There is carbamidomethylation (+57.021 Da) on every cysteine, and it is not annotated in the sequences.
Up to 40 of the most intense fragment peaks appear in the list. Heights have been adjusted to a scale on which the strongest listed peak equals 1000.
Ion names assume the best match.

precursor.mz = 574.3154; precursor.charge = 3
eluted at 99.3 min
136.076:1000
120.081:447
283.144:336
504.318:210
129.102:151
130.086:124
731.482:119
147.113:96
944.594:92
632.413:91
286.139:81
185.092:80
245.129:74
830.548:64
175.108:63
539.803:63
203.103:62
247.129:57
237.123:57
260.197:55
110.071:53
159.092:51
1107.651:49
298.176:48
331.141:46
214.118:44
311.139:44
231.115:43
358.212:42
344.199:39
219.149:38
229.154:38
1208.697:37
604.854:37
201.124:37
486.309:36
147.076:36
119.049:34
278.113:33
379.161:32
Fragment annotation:
mz,ion
147.113,y1
260.197,y2
504.318,y4
632.413,y5
731.482,y6
830.548,y7
944.594,y8
1107.651,y9
1208.697,y10
604.854,y10++
311.139,b2
129.102,y1-H2O
130.086,y1-NH3
486.309,y4-H2O
283.144,a2
175.108,internal-TT-CO
185.092,internal-TT-H2O
203.103,internal-TT
214.118,internal-NV
245.129,internal-PF
278.113,internal-YN
358.212,internal-PFL
379.161,internal-TYN
120.081,immonium F
136.076,immonium Y
Top hit: YFTTTYNVVKPFLK
Confidence: very high
Other contenders: none in contention
Explained intensity: 83%
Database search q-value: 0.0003
Precursor neutral mass: 1719.924 Da
Peptide ends: one end was not made by the enzyme
Order taken from the database: Y1-F2, P11-F12

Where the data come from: The sample comes from Bos taurus. The sample: material: rod outer segment membranes. Peptides were generated by digestion with trypsin. Mass spectrometer Orbitrap Exploris 480, fragmentation HCD.